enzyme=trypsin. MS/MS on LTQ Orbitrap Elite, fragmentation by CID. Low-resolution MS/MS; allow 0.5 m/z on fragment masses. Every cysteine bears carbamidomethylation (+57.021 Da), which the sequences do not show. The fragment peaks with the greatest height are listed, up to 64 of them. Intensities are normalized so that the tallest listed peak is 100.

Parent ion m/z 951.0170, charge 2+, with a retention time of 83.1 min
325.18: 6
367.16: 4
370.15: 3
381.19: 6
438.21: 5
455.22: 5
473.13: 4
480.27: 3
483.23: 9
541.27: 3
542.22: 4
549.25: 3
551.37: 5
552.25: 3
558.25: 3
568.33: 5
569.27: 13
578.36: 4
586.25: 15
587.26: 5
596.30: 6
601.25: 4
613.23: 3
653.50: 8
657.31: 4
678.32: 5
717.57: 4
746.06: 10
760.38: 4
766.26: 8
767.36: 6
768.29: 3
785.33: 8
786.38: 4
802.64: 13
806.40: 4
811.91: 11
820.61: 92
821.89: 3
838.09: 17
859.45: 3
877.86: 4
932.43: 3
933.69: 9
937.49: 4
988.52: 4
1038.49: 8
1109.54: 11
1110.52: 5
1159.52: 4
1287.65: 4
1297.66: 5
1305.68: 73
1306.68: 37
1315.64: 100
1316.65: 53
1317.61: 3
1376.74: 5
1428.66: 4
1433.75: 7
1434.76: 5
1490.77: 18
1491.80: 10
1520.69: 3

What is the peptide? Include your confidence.
LLALGGAPVATMKECLEK (secure, 99%)

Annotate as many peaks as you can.
549.25 → y4
678.32 → y5
806.40 → y6
937.49 → y7
1038.49 → y8
1109.54 → y9
1305.68 → y11
653.50 → y11^2
1376.74 → y12
1433.75 → y13
717.57 → y13^2
1490.77 → y14
746.06 → y14^2
802.64 → y15^2
838.09 → y16^2
596.30 → b7
1287.65 → y11-18
578.36 → b7-18
568.33 → a7
1110.52 → y9 13C
1306.68 → y11 13C
1434.76 → y13 13C
1491.80 → y14 13C